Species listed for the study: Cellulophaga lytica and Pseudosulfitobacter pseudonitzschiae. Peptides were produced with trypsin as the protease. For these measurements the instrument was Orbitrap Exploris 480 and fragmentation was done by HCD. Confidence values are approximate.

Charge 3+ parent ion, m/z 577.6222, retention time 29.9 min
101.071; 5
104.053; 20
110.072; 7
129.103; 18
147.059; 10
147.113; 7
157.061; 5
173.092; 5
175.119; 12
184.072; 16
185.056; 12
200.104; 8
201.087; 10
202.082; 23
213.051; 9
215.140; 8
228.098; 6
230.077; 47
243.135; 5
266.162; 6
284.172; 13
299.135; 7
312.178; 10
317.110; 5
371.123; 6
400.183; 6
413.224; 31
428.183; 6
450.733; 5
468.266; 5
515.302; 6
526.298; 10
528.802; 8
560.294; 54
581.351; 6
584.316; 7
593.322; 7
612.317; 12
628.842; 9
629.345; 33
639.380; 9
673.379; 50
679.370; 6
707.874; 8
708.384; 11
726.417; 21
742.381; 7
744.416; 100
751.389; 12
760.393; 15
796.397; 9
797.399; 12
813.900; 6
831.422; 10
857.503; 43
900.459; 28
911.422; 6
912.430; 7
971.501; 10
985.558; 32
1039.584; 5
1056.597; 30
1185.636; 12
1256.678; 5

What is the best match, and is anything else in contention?
NDSGTAEAQIALFTHR, 99%

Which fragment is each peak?
101.071 is immonium Q; 110.072 is immonium H; 173.092 is int TA; 175.119 is y1; 200.104 is int AQ; 201.087 is int AE; 202.082 is a2; 213.051 is b2-NH3; 230.077 is b2; 312.178 is y2; 317.110 is b3; 400.183 is int AEAQ; 413.224 is y3; 528.802 is y9++; 560.294 is y4; 584.316 is y10-H2O++; 593.322 is y10++; 628.842 is y11++; 673.379 is y5; 679.370 is y12++; 707.874 is y13++; 742.381 is y14-H2O++; 744.416 is y6; 751.389 is y14++; 857.503 is y7; 985.558 is y8; 1056.597 is y9; 1185.636 is y10; 1256.678 is y11

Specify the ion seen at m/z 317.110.
m/z 317.110 is due to b3, that is, the first 3 residues (NDS), charge 1+.